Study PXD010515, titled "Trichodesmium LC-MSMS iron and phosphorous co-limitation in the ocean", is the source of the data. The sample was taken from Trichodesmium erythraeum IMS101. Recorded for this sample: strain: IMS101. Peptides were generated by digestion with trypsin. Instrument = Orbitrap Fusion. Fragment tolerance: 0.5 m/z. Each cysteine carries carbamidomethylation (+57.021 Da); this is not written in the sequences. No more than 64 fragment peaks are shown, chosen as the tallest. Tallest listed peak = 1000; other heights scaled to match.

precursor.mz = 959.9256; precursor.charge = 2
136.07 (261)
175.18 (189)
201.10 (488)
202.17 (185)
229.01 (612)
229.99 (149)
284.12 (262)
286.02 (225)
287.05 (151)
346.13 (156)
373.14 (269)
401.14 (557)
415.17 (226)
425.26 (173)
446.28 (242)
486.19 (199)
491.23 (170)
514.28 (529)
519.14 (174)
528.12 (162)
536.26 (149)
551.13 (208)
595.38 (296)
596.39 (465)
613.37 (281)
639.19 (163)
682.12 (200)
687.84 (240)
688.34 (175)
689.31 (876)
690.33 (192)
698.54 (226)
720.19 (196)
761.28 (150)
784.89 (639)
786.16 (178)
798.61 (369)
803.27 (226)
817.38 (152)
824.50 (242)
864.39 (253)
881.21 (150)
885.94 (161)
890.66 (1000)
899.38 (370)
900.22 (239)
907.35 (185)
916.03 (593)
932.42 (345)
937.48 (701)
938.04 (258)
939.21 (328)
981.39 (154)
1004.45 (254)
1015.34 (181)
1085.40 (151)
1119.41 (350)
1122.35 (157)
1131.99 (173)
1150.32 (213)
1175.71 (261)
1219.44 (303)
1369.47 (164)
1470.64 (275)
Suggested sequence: DLGYTSYDNSNPTGWTK [99%]
Calculated mass: 1917.8381 Da | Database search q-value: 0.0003 | From protein: Prepilin-type cleavage/methylation-like (Tery_4118, Q10X98) | Protein positions: 226-242
Ions assigned:
136.07 (261) Imm-Y
175.18 (189) unknown
201.10 (488) a2
202.17 (185) unknown
229.01 (612) b2
229.99 (149) unknown
284.12 (262) unknown
286.02 (225) b3
287.05 (151) unknown
346.13 (156) unknown
373.14 (269) unknown
401.14 (557) unknown
415.17 (226) unknown
425.26 (173) unknown
446.28 (242) unknown
486.19 (199) unknown
491.23 (170) y4
514.28 (529) unknown
519.14 (174) unknown
528.12 (162) unknown
536.26 (149) unknown
551.13 (208) unknown
595.38 (296) unknown
596.39 (465) unknown
613.37 (281) unknown
639.19 (163) unknown
682.12 (200) unknown
687.84 (240) unknown
688.34 (175) unknown
689.31 (876) y6
690.33 (192) y6 13C
698.54 (226) unknown
720.19 (196) unknown
761.28 (150) unknown
784.89 (639) unknown
786.16 (178) unknown
798.61 (369) unknown
803.27 (226) y7
817.38 (152) y14²⁺
824.50 (242) unknown
864.39 (253) unknown
881.21 (150) unknown
885.94 (161) unknown
890.66 (1000) unknown
899.38 (370) unknown
900.22 (239) unknown
907.35 (185) unknown
916.03 (593) unknown
932.42 (345) unknown
937.48 (701) unknown
938.04 (258) unknown
939.21 (328) unknown
981.39 (154) unknown
1004.45 (254) y9
1015.34 (181) unknown
1085.40 (151) unknown
1119.41 (350) y10
1122.35 (157) unknown
1131.99 (173) unknown
1150.32 (213) unknown
1175.71 (261) unknown
1219.44 (303) unknown
1369.47 (164) y12
1470.64 (275) y13